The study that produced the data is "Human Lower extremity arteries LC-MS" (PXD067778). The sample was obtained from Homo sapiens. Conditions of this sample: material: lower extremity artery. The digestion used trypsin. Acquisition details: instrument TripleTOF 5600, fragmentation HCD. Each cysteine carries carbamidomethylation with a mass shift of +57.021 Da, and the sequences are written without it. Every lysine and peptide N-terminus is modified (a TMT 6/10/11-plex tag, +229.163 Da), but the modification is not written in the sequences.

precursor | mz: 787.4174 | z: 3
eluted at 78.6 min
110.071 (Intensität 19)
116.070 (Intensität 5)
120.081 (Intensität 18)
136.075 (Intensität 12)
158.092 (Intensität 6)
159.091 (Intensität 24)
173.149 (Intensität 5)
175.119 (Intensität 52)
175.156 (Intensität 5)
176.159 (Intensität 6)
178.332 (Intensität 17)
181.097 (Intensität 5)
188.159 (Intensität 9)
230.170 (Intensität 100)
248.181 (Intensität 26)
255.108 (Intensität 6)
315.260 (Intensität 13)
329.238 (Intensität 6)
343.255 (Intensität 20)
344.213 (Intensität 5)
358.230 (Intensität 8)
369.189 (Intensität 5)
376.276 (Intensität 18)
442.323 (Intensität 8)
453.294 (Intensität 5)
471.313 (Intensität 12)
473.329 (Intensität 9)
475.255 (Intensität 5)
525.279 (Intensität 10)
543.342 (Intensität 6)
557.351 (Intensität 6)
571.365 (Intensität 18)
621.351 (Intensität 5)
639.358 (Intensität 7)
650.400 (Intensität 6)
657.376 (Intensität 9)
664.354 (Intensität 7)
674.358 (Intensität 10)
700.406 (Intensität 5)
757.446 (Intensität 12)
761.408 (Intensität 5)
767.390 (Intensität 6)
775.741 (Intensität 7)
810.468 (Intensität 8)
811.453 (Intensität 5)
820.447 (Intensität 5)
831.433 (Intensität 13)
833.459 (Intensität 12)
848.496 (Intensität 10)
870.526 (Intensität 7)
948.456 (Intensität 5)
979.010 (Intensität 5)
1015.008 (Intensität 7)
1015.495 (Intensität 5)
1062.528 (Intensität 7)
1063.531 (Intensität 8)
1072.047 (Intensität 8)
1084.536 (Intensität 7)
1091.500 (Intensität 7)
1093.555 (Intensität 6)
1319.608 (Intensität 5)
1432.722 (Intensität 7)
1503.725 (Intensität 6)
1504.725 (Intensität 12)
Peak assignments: 175.119 is y1 | 343.255 is b1 | 442.323 is b2 | 571.365 is b3 | 757.446 is b4 | 870.526 is b5 | 1093.555 is b17^2+ | 158.092 is y1-17 | 369.189 is y3-18 | 979.010 is b15-17^2+ | 315.260 is a1 | 159.091 is W immonium | 230.170 is whole tag
First choice: LVEWIIVQCGPDVGRPDR, carrying a sodium ion in place of a proton (+21.982 Da) at an undetermined site (confidence 40%); none of these (confidence 60%)